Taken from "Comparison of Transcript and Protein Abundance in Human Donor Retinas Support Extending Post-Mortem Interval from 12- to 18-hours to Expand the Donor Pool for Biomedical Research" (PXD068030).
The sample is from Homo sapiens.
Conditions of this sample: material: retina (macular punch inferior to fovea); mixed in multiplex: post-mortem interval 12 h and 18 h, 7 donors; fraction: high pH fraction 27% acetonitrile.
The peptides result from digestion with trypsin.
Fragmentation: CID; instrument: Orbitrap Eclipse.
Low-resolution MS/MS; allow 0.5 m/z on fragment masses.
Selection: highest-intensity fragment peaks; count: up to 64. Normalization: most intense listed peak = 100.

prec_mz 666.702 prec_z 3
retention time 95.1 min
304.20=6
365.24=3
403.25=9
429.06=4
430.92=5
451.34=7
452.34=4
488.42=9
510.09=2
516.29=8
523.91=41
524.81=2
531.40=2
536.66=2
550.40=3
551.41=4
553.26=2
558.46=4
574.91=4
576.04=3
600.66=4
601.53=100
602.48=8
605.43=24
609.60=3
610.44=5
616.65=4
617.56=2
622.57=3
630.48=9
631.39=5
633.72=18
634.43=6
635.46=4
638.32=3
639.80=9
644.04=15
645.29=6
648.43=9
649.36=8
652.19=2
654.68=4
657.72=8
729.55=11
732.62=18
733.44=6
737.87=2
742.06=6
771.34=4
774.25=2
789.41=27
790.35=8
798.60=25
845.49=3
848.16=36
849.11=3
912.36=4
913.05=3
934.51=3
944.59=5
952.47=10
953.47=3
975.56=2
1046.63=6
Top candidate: (tmtpro)-IIVVMDAYGSELVER
Estimated confidence: high
Modifications: a TMTpro tag on the N-terminus | Elemental formula: C83[13C]7H149N19[15N]2O27S | Theoretical neutral mass: 1997.0828 Da | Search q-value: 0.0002 | Source protein: Long-chain-fatty-acid--CoA ligase 1 (ACSL1, P33121) | Protein positions: 223-237 | Taxon: Homo sapiens
Identified fragments:
* 304.20 = y2
* 403.25 = y3
* 488.42 = b6²⁺
* 516.29 = y4
* 523.91 = b7²⁺
* 531.40 = b2
* 605.43 = b8²⁺
* 630.48 = b3
* 631.39 = b3 M+1
* 633.72 = b9²⁺
* 729.55 = b4
* 789.41 = y7
* 790.35 = y7 M+1
* 798.60 = b12²⁺
* 848.16 = b13²⁺
* 952.47 = y8
* 953.47 = y8 M+1
* 975.56 = b6
* 1046.63 = b7